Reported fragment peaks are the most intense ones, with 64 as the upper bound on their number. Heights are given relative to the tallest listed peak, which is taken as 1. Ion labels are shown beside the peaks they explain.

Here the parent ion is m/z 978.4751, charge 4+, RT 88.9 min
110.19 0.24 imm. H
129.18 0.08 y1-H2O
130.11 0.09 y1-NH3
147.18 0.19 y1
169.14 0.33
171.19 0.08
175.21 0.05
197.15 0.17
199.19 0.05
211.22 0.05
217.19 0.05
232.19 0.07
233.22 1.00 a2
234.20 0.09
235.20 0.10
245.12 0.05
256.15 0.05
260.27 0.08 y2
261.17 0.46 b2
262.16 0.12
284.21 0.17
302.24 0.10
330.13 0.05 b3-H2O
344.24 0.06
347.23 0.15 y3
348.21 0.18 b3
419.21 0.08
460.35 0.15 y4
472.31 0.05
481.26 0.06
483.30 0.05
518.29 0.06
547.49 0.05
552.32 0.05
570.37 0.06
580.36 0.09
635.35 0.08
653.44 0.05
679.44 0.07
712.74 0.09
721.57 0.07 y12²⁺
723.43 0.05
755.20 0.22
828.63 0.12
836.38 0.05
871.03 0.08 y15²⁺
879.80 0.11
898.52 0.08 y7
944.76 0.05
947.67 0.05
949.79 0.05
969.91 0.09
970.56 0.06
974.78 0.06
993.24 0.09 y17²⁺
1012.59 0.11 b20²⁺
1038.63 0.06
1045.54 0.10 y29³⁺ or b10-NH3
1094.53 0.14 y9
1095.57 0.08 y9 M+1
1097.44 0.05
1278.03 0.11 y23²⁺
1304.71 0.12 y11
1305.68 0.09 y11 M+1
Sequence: M(ox)LSSDEVVNATGHPVGGVC(cam)PFGLEHPLPVYC(cam)DISLK
Match confidence: high, 90%
Modifications: oxidation on M1, carbamidomethylation on C19 and carbamidomethylation on C31 | Chemical formula: C172H268N44O54S3 | Mass error: -0.7 ppm | Share of listed intensity explained: 52% | Bond coverage: 14 of 35 | Measured neutral mass: 3909.871 Da | Order not fixed by the main ion series: M1-L2, S4-H13, P14-C19, G22-E24, P26-L27, P28-V29, Y30-D32

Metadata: Sample origin: Salmonella phage SPN3US. Experimental condition: material: cells; medium: M9CA medium with glucose. Digestion protease: trypsin. The mass spectrometer used for acquisition was Orbitrap Fusion Lumos. Fragments were measured at unit resolution, so match them within 0.5 m/z.